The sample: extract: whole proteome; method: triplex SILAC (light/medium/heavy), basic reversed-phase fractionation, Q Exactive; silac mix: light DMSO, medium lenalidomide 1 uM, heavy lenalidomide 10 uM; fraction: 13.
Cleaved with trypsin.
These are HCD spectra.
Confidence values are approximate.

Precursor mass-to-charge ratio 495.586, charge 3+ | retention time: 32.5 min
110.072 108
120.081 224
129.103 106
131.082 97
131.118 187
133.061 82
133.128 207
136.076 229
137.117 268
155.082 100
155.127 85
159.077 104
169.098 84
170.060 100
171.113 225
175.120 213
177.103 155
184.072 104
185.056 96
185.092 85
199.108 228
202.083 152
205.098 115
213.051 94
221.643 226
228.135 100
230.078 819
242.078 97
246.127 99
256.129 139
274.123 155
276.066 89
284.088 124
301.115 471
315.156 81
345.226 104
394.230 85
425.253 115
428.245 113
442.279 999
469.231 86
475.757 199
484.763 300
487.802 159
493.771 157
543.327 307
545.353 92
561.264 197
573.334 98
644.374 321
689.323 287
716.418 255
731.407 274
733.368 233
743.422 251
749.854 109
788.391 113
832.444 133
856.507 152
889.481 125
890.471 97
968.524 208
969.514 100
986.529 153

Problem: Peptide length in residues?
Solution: Residues: 15.

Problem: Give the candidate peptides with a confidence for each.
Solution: NDAPTPGTSTTPGLR (99%)

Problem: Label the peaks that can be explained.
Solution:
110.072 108 unassigned
120.081 224 unassigned
129.103 106 unassigned
131.082 97 internal-GT-CO
131.118 187 unassigned
133.061 82 unassigned
133.128 207 unassigned
136.076 229 unassigned
137.117 268 unassigned
155.082 100 internal-PG
155.127 85 unassigned
159.077 104 internal-GT
169.098 84 internal-AP
170.060 100 unassigned
171.113 225 internal-GL
175.120 213 y1
177.103 155 unassigned
184.072 104 unassigned
185.056 96 unassigned
185.092 85 unassigned
199.108 228 internal-PT
202.083 152 a2
205.098 115 unassigned
213.051 94 b2-NH3
221.643 226 y4²⁺
228.135 100 unassigned
230.078 819 b2
242.078 97 unassigned
246.127 99 unassigned
256.129 139 internal-TPG
274.123 155 unassigned
276.066 89 unassigned
284.088 124 b3-NH3
301.115 471 b3
315.156 81 unassigned
345.226 104 y3
394.230 85 unassigned
425.253 115 y4-NH3
428.245 113 unassigned
442.279 999 y4
469.231 86 unassigned
475.757 199 unassigned
484.763 300 y10-H2O²⁺
487.802 159 unassigned
493.771 157 y10²⁺
543.327 307 y5
545.353 92 unassigned
561.264 197 unassigned
573.334 98 unassigned
644.374 321 y6
689.323 287 unassigned
716.418 255 unassigned
731.407 274 y7
733.368 233 unassigned
743.422 251 unassigned
749.854 109 unassigned
788.391 113 unassigned
832.444 133 unassigned
856.507 152 unassigned
889.481 125 y9
890.471 97 unassigned
968.524 208 y10-H2O
969.514 100 unassigned
986.529 153 y10

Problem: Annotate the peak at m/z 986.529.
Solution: m/z 986.529 is due to y10, that is, the last 10 residues (PGTSTTPGLR), charge 1+.

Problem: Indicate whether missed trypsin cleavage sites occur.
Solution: It has none.